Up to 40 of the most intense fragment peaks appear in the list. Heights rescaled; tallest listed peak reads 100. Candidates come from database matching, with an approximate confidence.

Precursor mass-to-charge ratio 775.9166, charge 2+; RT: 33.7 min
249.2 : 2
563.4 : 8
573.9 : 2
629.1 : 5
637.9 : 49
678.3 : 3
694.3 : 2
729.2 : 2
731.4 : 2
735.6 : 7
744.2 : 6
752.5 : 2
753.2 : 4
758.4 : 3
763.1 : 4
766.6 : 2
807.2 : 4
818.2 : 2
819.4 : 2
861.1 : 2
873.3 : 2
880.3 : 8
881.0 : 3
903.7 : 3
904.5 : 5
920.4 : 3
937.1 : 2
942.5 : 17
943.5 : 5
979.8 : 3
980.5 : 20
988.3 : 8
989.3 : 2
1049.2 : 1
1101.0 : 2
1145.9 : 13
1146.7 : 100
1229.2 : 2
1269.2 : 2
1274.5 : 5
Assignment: YIKPELEDIQFR
Confidence: 99%
Modifications: none; Calculated monoisotopic mass: 1549.8140 Da; Precursor mass error: +3.0 ppm; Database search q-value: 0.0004; Source protein: Membrane protein insertase YidC (yidC, A0A2T5ILF0); Protein positions: 95-106; Residues the ladder does not order: Y1-I2, P4-E5, I9-R12
Ion assignments: 563.4 = y4+, 678.3 = y5+, 807.2 = y6+, 920.4 = y7+, 1146.7 = y9+, 573.9 = y9++, 1274.5 = y10+, 637.9 = y10++, 744.2 = b6+, 873.3 = b7+, 988.3 = b8+, 989.3 = b8+ M+1

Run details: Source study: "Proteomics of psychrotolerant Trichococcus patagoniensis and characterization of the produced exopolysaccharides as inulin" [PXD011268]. This one is from Trichococcus patagoniensis. Experimental condition: strain: DSM 18806T; material: cells; treatment: growth at 30 °C; extract: French press lysate, in-gel tryptic digest; fraction: gel slice c. Enzyme: trypsin. Tandem mass spectra were obtained on LTQ Orbitrap by means of CID fragmentation. Fragments were measured at unit resolution, so match them within 0.5 m/z.